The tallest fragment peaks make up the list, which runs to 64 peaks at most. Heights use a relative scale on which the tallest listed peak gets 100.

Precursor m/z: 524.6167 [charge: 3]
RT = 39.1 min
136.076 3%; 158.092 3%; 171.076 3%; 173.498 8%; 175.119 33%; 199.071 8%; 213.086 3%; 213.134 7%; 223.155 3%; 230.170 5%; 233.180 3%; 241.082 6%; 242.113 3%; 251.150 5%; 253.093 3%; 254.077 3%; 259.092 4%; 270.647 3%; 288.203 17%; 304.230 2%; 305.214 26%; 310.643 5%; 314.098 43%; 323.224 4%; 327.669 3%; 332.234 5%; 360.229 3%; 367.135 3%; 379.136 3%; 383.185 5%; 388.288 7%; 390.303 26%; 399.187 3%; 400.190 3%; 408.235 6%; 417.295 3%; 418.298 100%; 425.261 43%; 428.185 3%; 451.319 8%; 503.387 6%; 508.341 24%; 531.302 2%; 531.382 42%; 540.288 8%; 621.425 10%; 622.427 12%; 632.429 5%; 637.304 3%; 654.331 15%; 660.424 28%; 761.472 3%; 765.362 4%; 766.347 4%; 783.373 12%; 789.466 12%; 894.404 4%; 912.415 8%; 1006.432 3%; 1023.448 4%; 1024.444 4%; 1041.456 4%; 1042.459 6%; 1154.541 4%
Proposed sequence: [TMTpro]-LLEEENDHLR - 99%
Molecular formula: C61[13C]7H111N17[15N]2O23 | Precursor mass error: +0.4 ppm | Matched intensity: 71% | From protein: Huntingtin-associated protein 1 (Hap1, P54256) | Protein positions: 277-286 | Organism: Rattus norvegicus | Order not shown by the fragments: none
Peak labels: 158.09 y1-NH3; 175.12 y1; 213.13 y3^2+; 223.16 internal HL-CO; 241.08 internal EE-H2O; 251.15 internal HL; 253.09 internal DH; 259.09 internal EE; 270.65 y4^2+; 288.20 y2; 305.21 tag ion; 327.67 y5^2+; 367.14 internal NDH; 383.19 y6-H2O^2+; 390.30 a1; 408.24 y3-NH3; 418.30 b1; 425.26 y3; 503.39 a2; 531.38 b2; 540.29 y4; 632.43 a3; 637.30 y5-NH3; 654.33 y5; 660.42 b3; 761.47 a4; 765.36 y6-H2O; 766.35 y6-NH3; 783.37 y6; 789.47 b4; 894.40 y7-H2O; 912.42 y7; 1023.45 y8-H2O; 1024.44 y8-H2O M+1; 1041.46 y8; 1154.54 y9

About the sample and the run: In terms of species, the sample is from Rattus norvegicus. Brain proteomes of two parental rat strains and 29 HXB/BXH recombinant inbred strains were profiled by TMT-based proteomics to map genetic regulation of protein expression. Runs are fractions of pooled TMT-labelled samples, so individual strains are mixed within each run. Conditions of this sample: material: whole brain. The peptides result from digestion with trypsin. The mass spectrometer used was Orbitrap Fusion, with HCD as the fragmentation method.